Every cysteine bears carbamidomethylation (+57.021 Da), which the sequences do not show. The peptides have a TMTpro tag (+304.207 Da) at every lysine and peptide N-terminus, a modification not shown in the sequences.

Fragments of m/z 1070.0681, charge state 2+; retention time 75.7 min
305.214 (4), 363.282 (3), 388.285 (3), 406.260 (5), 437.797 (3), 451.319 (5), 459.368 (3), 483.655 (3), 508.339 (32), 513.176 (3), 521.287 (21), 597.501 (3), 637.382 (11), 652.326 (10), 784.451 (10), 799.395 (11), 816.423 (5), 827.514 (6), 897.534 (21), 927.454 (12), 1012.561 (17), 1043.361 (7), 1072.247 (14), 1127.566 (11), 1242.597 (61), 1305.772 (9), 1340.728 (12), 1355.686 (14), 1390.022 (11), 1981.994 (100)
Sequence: TDMFQTVDLFEGK
Probability: 0.99
Chemical formula: C84[13C]14H153N17[15N]4O29S; Calculated monoisotopic mass: 2138.1215 Da; Mass error: +0.1 ppm; Intensity explained: 60%; Source protein: Transgelin (TAGLN, Q01995); Position in protein: 109-121; Observed mass: 2138.122 Da; Order not shown by the fragments: T6-V7
Matched peaks:
tag ion: 305.214
b(1): 406.260
y(1): 451.319
y(2): 508.339
b(2): 521.287
y(3): 637.382
b(3): 652.326
y(4): 784.451
b(4): 799.395
y(5): 897.534
b(5): 927.454
y(6): 1012.561
b(7): 1127.566
b(8): 1242.597
y(9): 1340.728
b(9): 1355.686

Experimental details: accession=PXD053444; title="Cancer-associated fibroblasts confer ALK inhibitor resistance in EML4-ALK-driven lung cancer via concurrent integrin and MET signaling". The sample was obtained from Homo sapiens. Conditions of this sample: run type: fraction series; extract: whole proteome (no phospho-enrichment); tmt channels: vehicle (DMSO) or ALK inhibitor (AL1), monoculture or coculture with fibroblasts, 4 replicates each; fraction: 17. Digestion: trypsin. Acquisition was done on Q Exactive.